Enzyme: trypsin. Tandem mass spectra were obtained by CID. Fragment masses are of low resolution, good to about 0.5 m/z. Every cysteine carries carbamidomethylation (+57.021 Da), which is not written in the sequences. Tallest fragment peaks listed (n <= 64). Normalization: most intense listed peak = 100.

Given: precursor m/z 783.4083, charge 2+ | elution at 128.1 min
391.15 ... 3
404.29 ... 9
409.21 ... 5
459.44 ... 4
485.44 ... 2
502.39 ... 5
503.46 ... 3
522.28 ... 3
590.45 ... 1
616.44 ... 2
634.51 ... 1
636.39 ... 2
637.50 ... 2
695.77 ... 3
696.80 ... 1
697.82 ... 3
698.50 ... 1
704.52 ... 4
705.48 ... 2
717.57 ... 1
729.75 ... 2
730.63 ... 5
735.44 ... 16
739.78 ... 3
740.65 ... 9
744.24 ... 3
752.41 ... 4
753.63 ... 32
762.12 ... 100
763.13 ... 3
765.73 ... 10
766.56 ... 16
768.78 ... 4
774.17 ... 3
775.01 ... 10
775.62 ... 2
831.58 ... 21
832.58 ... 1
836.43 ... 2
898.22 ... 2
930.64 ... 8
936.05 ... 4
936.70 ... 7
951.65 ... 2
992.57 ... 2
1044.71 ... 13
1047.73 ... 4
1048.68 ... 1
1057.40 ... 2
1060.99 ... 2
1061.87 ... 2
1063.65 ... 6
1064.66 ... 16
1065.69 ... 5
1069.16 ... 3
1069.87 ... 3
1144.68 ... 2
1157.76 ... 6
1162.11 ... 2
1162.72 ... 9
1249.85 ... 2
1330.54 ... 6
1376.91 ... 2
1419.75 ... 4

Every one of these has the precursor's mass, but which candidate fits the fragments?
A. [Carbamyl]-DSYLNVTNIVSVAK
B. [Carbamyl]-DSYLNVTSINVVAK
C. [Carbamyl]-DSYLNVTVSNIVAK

[Carbamyl]-DSYLNVTNIVSVAK, choice A.

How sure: high, 85%
Identified fragments:
| m/z | ion |
|---|---|
| 404.29 | y4 |
| 616.44 | y6 |
| 730.63 | y7 |
| 831.58 | y8 |
| 930.64 | y9 |
| 1044.71 | y10 |
| 1157.76 | y11 |
| 704.52 | y13(2+) |
| 409.21 | b3 |
| 522.28 | b4 |
| 636.39 | b5 |
| 735.44 | b6 |
| 836.43 | b7 |
| 1063.65 | b9 |
| 1162.72 | b10 |
| 1419.75 | b13 |
| 391.15 | b3-H2O |
| 1144.68 | b10-H2O |
| 832.58 | y8+i |